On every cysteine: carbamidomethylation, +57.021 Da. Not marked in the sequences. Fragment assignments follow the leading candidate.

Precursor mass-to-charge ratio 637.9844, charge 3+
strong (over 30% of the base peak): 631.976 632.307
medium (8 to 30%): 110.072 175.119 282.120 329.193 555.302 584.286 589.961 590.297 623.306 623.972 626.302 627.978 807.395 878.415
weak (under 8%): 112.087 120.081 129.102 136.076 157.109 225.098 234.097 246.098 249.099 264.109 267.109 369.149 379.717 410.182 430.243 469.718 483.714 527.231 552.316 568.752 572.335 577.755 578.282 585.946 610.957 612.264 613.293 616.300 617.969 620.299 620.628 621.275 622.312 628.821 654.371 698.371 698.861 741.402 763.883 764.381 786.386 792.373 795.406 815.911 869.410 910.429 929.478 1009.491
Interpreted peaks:
y1+ +R 175.119
y3+ +PG 329.193
y7++ 379.717
y8++ +T 430.243
y11++ +YFS 628.821
y14++ +SMR 815.911
y15+++ +H 589.961
b3+ +GSH 282.120
b4+ +S 369.149
b7++ +MRY 410.182
b8++ +F 483.714
b9++ +S 527.231
b10++ +T 577.755
b11++ +S 621.275
b14++ +VSR 792.373
b16++ +PG 869.410
y1-H2O+ 157.109
y5-NH3+ 555.302
y6-NH3+ 654.371
y7-NH3+ 741.402
y9-NH3+ 929.478
y13-NH3++ 763.883
y14-NH3++ 807.395
b3-H2O+ 264.109
b10-H2O++ 568.752
b11-H2O++ 612.264
parent-H2O+++ 631.976
parent-NH3+++ 632.307
int. SH 225.098
Imm-H 110.072
Imm-R-NH3 112.087
Imm-F 120.081
Imm-Y 136.076
y15+++ iso1 590.297
y13-NH3++ iso1 764.381
Peptide: GSHSMRYFSTSVSRPGR
Match confidence: 0.99
PTMs: none | Chemical formula: C80H126N28O25S | Share of listed intensity explained: 68% | Cleavages seen: 11 of 16

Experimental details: Derived from Homo sapiens. Conditions of this sample: material: cells; extract: HLA class I bound peptides (immunoprecipitation); method: Q Exactive. Fragmentation | HCD.